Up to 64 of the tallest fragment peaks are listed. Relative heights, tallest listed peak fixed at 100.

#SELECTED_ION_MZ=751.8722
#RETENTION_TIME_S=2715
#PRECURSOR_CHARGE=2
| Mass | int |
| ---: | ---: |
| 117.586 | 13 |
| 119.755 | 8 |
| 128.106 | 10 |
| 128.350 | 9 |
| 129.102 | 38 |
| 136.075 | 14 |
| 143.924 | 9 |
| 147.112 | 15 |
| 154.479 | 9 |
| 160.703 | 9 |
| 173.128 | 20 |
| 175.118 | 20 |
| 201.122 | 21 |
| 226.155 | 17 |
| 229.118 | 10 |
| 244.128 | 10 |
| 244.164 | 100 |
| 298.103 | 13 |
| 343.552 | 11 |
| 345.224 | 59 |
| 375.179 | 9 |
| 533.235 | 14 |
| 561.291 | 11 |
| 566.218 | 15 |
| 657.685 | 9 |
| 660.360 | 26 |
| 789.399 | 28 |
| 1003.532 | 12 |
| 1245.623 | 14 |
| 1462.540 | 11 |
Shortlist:
1. QEGANTLEVTDGIR (prob. 99%)
Elemental formula: C61H103N19O25 | Explained intensity: 32% | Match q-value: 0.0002 | Protein's organism: Nitrospira moscoviensis | Order not fixed by the main ion series: Q1-E2, G3-N5, T6-L7, T10-D11, G12-I13
Fragment ions:
ion	m/z
y1	175.118
b3-17	298.103
y3	345.224
y5	561.291
y6	660.360
y7	789.399
y9	1003.532
y12	1245.623

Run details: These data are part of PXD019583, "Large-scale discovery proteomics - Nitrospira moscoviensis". The sample under study is from Nitrospira moscoviensis. Sample conditions: run type: fraction series; strain: M-1; genome: NZ_CP011801.1; material: cells; medium: NOB mineral salts medium with nitrite; setting: membrane bioreactor, steady state; extract: soluble protein fraction, high pH reversed-phase fractionated; fraction: high pH fraction 2. The digestion used trypsin. Mass spectrometer used: Q Exactive.